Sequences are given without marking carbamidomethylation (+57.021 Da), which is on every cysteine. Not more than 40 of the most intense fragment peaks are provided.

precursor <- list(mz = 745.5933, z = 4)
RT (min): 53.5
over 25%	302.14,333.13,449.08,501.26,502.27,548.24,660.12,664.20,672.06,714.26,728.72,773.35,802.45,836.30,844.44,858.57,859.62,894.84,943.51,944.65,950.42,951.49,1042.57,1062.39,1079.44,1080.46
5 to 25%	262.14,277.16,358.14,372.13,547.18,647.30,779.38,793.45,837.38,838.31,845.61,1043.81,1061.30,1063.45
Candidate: IAGENPDYHTEDLFNAIENGDYPAWK, 90%
Modifications: none
Elemental formula: C134H187N33O45
Calculated mass: 2978.3359 Da
Backbone bonds with an ion: 10 of 25
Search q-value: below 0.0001
Protein: Vegetative catalase (katA, P26901)
Taxon: Bacillus subtilis
Order not shown by the fragments: I1-D12, F14-A16, P23-A24, W25-K26
Explained peaks: 333.13 -> y2 | 501.26 -> y4 | 664.20 -> y5 | 779.38 -> y6 | 836.30 -> y7 | 950.42 -> y8 | 1079.44 -> y9 | 672.06 -> b12^2 | 728.72 -> b13^2 | 894.84 -> b16^2 | 647.30 -> y5-NH3 | 1062.39 -> y9-NH3 | 502.27 -> y4 iso1 | 837.38 -> y7 iso1 | 951.49 -> y8 iso1 | 1080.46 -> y9 iso1

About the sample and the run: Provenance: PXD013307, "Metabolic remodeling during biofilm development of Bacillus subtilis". Organism: Bacillus subtilis subsp. subtilis NCIB 3610 = ATCC 6051 = DSM 10. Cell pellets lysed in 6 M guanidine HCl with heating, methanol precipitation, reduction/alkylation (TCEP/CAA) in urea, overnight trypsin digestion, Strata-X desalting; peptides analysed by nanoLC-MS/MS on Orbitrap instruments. Enzymatic digestion was performed using trypsin. How were the ions fragmented? By HCD. Expect fragment mass errors of up to 0.5 m/z.